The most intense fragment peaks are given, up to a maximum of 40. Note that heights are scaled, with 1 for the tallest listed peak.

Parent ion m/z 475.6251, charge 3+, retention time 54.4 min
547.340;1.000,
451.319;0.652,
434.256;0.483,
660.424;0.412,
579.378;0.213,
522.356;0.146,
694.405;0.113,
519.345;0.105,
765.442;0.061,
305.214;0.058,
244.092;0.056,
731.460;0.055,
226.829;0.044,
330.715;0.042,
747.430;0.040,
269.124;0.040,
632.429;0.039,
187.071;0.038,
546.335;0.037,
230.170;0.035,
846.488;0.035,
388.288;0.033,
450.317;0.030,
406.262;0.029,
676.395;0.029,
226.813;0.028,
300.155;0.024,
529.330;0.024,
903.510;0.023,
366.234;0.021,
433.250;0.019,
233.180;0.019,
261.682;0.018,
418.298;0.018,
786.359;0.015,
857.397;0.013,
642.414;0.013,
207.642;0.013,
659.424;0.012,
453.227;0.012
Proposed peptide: [+304.2071]-EIIADGAK[+304.2071]
Assignment confidence: confident
Other possibilities: nothing close
Elemental formula: C51[13C]14H111N11[15N]4O19
Calculated monoisotopic mass: 1423.8532 Da
Error: +0.2 ppm
Share of listed intensity explained: 89%
Cleavages seen: 7 of 7
Protein: enoyl-CoA hydratase (Bd1836, Q6MM12)
Measured neutral mass: 1423.853 Da
Peak assignments: y1 = 451.319 | y2 = 522.356 | y2^2 = 261.682 | y3 = 579.378 | y4 = 694.405 | y5 = 765.442 | b1 = 434.256 | b2 = 547.340 | b3 = 660.424 | b4 = 731.460 | b5 = 846.488 | b6 = 903.510 | y4-H2O = 676.395 | y5-H2O = 747.430 | b2-H2O = 529.330 | b3-H2O = 642.414 | a1 = 406.262 | a2 = 519.345 | a3 = 632.429 | int. AD = 187.071 | int. ADG = 244.092 | int. IAD = 300.155 | cleaved tag = 305.214

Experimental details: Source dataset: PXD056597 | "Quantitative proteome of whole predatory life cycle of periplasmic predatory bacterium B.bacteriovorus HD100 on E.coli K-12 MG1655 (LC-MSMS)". Species of origin: Bdellovibrio bacteriovorus HD100. Sample details: strain: HD100 and K-12 MG1655; material: cell pellet; genotype: wild type; medium: Ca/HEPES buffer. Digestion: trypsin. The mass spectrometer was Orbitrap Fusion Lumos.